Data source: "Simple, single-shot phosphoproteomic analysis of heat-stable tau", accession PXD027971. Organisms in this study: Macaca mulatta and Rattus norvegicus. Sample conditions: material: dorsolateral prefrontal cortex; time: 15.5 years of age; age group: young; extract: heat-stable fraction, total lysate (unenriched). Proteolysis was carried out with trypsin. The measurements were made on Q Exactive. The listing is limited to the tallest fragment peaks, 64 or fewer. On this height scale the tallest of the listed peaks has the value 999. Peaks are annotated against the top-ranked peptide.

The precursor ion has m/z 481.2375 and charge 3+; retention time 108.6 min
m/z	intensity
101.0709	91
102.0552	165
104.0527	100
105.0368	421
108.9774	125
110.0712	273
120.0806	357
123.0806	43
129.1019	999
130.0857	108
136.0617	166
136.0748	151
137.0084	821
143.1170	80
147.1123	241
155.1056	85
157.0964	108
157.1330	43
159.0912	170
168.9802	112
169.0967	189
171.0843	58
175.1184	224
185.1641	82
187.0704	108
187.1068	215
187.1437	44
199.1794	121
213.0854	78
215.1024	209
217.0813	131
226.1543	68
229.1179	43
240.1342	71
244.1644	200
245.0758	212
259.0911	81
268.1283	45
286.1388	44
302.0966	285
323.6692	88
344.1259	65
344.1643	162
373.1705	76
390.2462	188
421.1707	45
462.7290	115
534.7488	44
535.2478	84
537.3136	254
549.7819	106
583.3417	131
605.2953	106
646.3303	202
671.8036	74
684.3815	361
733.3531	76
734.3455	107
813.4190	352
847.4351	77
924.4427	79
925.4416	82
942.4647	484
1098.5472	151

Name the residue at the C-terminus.
Arginine (R).

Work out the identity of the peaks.
175.1184 (y1 +R); 390.2462 (y3 +SK); 537.3136 (y4 +F); 684.3815 (y5 +F); 813.4190 (y6 +E); 942.4647 (y7 +E); 1098.5472 (y9 +GV); 549.7819 (y9++); 215.1024 (b2 +VD); 925.4416 (y7-NH3); 462.7290 (y7-H2O++); 605.2953 (y10-H2O++); 187.1068 (a2); 268.1283 (internal EGV-H2O); 286.1388 (internal EGV); 302.0966 (internal DEG); 102.0552 (Imm-E); 120.0806 (Imm-F)

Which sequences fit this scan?
#1 VDEGVEEFFSKR | confident